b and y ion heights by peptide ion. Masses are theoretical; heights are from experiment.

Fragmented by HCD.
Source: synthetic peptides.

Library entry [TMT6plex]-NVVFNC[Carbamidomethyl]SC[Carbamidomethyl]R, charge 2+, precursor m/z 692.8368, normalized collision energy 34
m=175.119;h=49 y1+
m=335.150;h=8 y2+
m=344.213;h=93 b1+
m=443.282;h=89 b2+
m=542.350;h=100 b3+
m=582.212;h=12 y4+
m=689.418;h=46 b4+
m=696.255;h=21 y5+
m=803.461;h=30 b5+
m=843.324;h=45 y6+
m=942.392;h=53 y7+
m=963.492;h=13 b6+
m=1041.460;h=28 y8+
m=1050.524;h=10 b7+
m=1210.555;h=11 b8+

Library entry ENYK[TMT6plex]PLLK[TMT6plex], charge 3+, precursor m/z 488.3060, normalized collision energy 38
m=244.093;h=34 b2+
m=350.252;h=12 y4++
m=376.276;h=85 y1+
m=382.711;h=1 b4++
m=407.156;h=2 b3+
m=431.237;h=2 b5++
m=489.360;h=100 y2+
m=528.881;h=20 y5++
m=602.444;h=24 y3+
m=610.413;h=7 y6++
m=699.497;h=82 y4+
m=764.414;h=8 b4+

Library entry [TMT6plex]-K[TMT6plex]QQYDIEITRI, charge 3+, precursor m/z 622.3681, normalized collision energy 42
m=132.102;h=3 y1+
m=288.203;h=4 y2+
m=294.218;h=11 b1++
m=358.247;h=13 b2++
m=389.251;h=17 y3+
m=422.276;h=16 b3++
m=502.335;h=12 y4+
m=503.808;h=6 b4++
m=561.321;h=100 b5++
m=587.428;h=5 b1+
m=617.863;h=19 b6++
m=631.377;h=28 y5+
m=682.385;h=37 b7++
m=715.487;h=2 b2+
m=738.927;h=3 b8++
m=744.461;h=21 y6+
m=789.451;h=4 b9++
m=859.488;h=5 y7+
m=1022.552;h=4 y8+
m=1121.635;h=2 b5+
m=1150.610;h=2 y9+
m=1278.669;h=2 y10+

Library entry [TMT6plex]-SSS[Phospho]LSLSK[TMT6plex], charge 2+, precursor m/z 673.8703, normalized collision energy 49
m=317.202;h=100 b1+
m=404.234;h=38 b2+
m=463.308;h=57 y2+
m=576.392;h=31 y3+
m=663.424;h=34 y4+
m=776.508;h=13 y5+

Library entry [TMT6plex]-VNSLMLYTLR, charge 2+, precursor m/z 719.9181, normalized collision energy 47
m=175.119;h=100 y1+
m=288.203;h=15 y2+
m=329.239;h=35 b1+
m=389.251;h=8 y3+
m=443.282;h=29 b2+
m=530.314;h=75 b3+
m=552.314;h=9 y4+
m=643.398;h=88 b4+
m=665.398;h=5 y5+
m=774.438;h=67 b5+
m=796.439;h=3 y6+
m=887.522;h=16 b6+
m=909.523;h=3 y7+
m=996.555;h=3 y8+
m=1050.586;h=2 b7+
m=1110.598;h=5 y9+

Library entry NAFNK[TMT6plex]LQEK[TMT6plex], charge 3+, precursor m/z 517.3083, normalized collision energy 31
m=186.087;h=37 b2+
m=317.192;h=2 y3++
m=333.156;h=25 b3+
m=373.734;h=2 y4++
m=376.276;h=67 y1+
m=402.732;h=23 b5++
m=447.199;h=2 b4+
m=459.274;h=4 b6++
m=505.318;h=92 y2+
m=552.363;h=37 y5++
m=609.385;h=100 y6++
m=633.377;h=76 y3+
m=682.919;h=76 y7++
m=718.437;h=7 y8++
m=746.461;h=42 y4+
m=804.457;h=6 b5+
m=917.541;h=3 b6+

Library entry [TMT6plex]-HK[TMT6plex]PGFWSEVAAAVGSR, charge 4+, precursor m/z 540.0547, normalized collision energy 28
m=175.119;h=9 y1+
m=209.624;h=2 y4++
m=262.151;h=2 y2+
m=319.172;h=23 y3+
m=342.548;h=1 b5+++
m=362.747;h=11 b2++
m=367.229;h=5 b1+
m=404.574;h=6 b6+++
m=418.241;h=25 y4+
m=433.585;h=9 b7+++
m=439.784;h=3 b4++
m=476.599;h=24 b8+++
m=489.278;h=36 y5+
m=509.622;h=9 b9+++
m=513.318;h=19 b5++
m=533.301;h=7 b10+++
m=560.315;h=42 y6+
m=606.358;h=18 b6++
m=631.352;h=46 y7+
m=649.874;h=19 b7++
m=714.395;h=100 b8++
m=724.487;h=4 b2+
m=730.421;h=12 y8+
m=763.930;h=29 b9++
m=799.448;h=22 b10++
m=834.967;h=11 b11++
m=859.463;h=3 y9+
m=870.485;h=6 b12++
m=946.495;h=2 y10+

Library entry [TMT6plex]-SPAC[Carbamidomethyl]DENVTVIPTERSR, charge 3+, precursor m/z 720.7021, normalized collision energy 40
m=175.119;h=37 y1+
m=209.630;h=16 y3++
m=262.151;h=16 y2+
m=317.202;h=56 b1+
m=373.201;h=35 y6++
m=414.255;h=3 b2+
m=418.252;h=13 y3+
m=429.743;h=8 y7++
m=479.277;h=4 y8++
m=485.292;h=64 b3+
m=529.801;h=7 y9++
m=547.295;h=3 y4+
m=579.336;h=6 y10++
m=636.357;h=6 y11++
m=645.323;h=56 b4+
m=648.342;h=5 y5+
m=700.878;h=18 y12++
m=745.395;h=87 y6+
m=760.350;h=92 b5+
m=838.407;h=3 y14++
m=858.479;h=23 y7+
m=889.392;h=69 b6+
m=922.452;h=15 y16++
m=957.548;h=17 y8+
m=993.494;h=5 b16++
m=1003.435;h=100 b7+
m=1058.595;h=21 y9+
m=1102.504;h=13 b8+
m=1203.551;h=10 b9+
m=1271.707;h=3 y11+
m=1302.620;h=5 b10+

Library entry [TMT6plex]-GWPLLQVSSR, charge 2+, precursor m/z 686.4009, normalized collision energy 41
m=175.119;h=32 y1+
m=262.151;h=8 y2+
m=287.192;h=73 b1+
m=349.183;h=9 y3+
m=448.251;h=11 y4+
m=473.271;h=66 b2+
m=570.324;h=10 b3+
m=576.310;h=11 y5+
m=683.408;h=82 b4+
m=689.394;h=15 y6+
m=796.492;h=44 b5+
m=802.478;h=12 y7+
m=899.531;h=100 y8+
m=924.550;h=34 b6+
m=1023.619;h=5 b7+
m=1085.610;h=15 y9+
m=1110.651;h=2 b8+